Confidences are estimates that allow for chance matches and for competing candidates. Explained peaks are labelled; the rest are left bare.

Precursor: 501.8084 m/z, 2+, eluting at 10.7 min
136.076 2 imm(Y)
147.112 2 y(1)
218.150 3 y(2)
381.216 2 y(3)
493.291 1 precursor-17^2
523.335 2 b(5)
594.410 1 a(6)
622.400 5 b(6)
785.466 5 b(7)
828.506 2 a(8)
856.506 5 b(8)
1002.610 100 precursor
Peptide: RGPLVVYAK [confident]
Formula: C47H79N13O11
Precursor mass error: +0.0 ppm
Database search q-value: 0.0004

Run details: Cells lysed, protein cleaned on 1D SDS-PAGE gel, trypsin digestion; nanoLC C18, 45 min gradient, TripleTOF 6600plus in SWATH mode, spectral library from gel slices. The sample: organism: Schwanniomyces etchellsii; strain: CECT 11406; material: yeast cells. Proteins were digested with trypsin. Recorded on TripleTOF 6600+.